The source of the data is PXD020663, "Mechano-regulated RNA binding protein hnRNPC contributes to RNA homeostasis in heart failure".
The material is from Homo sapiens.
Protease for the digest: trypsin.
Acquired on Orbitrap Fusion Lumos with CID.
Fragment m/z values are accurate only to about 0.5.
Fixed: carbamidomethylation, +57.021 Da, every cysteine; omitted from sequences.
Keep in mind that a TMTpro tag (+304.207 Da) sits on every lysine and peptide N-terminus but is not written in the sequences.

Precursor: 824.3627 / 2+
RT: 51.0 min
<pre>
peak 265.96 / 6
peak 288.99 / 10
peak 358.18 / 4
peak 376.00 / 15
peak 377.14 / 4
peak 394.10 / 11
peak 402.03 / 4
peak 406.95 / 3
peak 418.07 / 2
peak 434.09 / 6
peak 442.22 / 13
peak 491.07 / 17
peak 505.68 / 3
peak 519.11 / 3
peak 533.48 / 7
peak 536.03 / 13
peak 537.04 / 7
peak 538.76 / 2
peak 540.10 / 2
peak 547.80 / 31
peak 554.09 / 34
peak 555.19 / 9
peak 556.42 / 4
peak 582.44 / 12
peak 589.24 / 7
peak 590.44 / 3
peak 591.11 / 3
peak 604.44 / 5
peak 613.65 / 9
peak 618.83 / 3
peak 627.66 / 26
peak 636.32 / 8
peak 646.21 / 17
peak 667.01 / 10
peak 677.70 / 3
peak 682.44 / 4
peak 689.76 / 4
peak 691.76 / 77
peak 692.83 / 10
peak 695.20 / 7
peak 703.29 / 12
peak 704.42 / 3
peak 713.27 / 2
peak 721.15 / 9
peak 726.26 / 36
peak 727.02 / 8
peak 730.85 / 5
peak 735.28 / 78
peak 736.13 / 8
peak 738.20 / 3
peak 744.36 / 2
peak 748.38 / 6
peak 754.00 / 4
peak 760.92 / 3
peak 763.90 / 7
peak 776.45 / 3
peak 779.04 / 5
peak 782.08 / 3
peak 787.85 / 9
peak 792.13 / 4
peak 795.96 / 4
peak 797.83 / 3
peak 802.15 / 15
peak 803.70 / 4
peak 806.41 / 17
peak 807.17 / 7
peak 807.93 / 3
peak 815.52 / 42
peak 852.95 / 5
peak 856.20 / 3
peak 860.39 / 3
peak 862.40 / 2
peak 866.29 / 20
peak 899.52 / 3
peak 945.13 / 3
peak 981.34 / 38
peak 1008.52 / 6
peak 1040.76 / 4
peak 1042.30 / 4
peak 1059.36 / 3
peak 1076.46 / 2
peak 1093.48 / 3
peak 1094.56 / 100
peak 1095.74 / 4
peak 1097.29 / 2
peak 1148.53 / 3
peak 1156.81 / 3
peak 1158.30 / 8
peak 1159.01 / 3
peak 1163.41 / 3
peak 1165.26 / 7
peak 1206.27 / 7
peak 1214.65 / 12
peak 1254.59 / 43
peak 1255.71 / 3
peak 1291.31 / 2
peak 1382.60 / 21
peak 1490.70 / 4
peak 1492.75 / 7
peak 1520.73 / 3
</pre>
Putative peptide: HFNYDICQSC
Match confidence: very high
Modifications: only the fixed ones | Chemical formula: C64[13C]7H103N17[15N]2O22S2 | Precursor mass error: -2.0 ppm | Source protein: Dystrophin (DMD, P11532) | Stretches of unproven order: none
Annotation:
1094.56  b6
735.28  b9(2+)
691.76  b8(2+)
1254.59  b7
815.52  precursor-18(2+)
981.34  b5
554.09  y4
547.80  b6(2+)
627.66  b7(2+)
1382.60  b8
866.29  b4
376.00  y3-18
442.22  b1
536.03  y4-18
703.29  b3
394.10  y3
667.01  y5
555.19  y4 M+1
589.24  b2
265.96  y2
1095.74  b6 M+1
1042.30  y8-17
590.44  b2 M+1
1059.36  y8
1255.71  b7 M+1
704.42  b3 M+1
1076.46  b6-18